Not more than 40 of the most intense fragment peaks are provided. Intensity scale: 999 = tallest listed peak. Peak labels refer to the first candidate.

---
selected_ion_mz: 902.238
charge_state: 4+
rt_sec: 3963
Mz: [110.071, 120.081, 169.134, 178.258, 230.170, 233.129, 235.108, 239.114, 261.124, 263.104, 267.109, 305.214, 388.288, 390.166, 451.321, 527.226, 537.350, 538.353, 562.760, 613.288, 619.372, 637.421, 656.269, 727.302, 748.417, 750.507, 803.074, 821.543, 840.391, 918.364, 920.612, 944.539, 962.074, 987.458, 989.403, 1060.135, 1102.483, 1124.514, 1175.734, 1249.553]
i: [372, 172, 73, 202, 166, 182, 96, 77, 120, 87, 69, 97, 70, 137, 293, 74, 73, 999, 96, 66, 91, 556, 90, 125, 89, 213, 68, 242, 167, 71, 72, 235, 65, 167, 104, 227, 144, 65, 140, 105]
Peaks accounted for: y1 +K[TMTpro] (451.32), y2 +S (538.35), y3 +V (637.42), y4 +L (750.51), y5 +A (821.54), y6 +V (920.61), y9 +PGT (1175.73), y13^2+ (962.07), y15^2+ +PV (1060.14), b2 +FD (263.10), b7 (918.36), b8 +A (989.40), b9 +L (1102.48), b10 +F (1249.55), a2 (235.11), int. PY-CO (233.13), int. HT (239.11), int. PY (261.12), int. EH (267.11), int. PYE (390.17), int. PYEH (527.23), int. EGK[TMTpro] (619.37), int. PYEHE (656.27), int. PYEHEA (727.30), int. EGK[TMTpro]E (748.42), int. PVEGK[TMTpro]E (944.54), imm(H) (110.07), imm(F) (120.08), tag ion (305.21)
ID: FDPYEHEALFHTPVEGK[TMTpro]EPGTVALVSK[TMTpro]
Estimated confidence: 99%
Bond coverage: 14 of 26 | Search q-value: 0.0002 | Taxon: Mus musculus | Order not fixed by the main ion series: F1-D2, P3-E7, H11-T12, P13-V14, E15-E18, P19-T21

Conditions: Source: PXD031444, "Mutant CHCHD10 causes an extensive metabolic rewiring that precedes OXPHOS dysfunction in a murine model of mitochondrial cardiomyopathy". The sample was sourced from Mus musculus. Heart tissue was minced, homogenized and lysed in 9 M urea, 50 mM Tris pH 8 with phosphatase and protease inhibitors. LC-MS/MS was run on an Orbitrap Fusion Lumos. Recorded for this sample: material: heart. Cleavage enzyme: trypsin. Instrument: Orbitrap Fusion Lumos; fragmentation: HCD.